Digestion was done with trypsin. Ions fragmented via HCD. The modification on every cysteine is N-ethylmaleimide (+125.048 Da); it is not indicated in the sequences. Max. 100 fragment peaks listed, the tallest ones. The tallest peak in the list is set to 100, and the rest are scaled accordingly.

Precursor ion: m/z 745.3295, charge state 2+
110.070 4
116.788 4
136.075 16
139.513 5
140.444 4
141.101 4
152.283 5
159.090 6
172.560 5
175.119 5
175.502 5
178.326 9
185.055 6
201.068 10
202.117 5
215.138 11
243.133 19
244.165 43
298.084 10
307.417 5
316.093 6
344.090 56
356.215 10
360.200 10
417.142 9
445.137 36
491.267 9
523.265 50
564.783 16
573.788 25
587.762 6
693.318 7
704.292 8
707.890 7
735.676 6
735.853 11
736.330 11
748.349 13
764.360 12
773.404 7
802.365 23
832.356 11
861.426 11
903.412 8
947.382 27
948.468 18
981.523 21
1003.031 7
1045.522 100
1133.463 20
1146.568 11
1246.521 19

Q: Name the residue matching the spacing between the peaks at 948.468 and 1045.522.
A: That is a gap of 97.054, so it matches proline (P) (residue mass 97.053).

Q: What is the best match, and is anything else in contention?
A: CDTPSLEM(ox)EVPK
Assignment confidence: 99%

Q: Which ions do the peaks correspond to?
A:
- a1, 201.068
- internal-LE-CO, 215.138
- internal-LE, 243.133
- y2, 244.165
- a2, 316.093
- b2, 344.090
- a3, 417.142
- b3, 445.137
- y9-CH4SO(2+), 491.267
- y9(2+), 523.265
- y10-H2O(2+), 564.783
- y10(2+), 573.788
- precursor-H2O(2+), 736.330
- y6, 748.349
- y8, 948.468
- y9-CH4SO, 981.523
- y9, 1045.522
- y10, 1146.568

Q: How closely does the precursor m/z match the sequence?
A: Theory gives m/z 745.3311; the error is then -2.1 ppm.

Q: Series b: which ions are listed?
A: b2 and b3.

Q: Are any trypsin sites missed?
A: None were missed.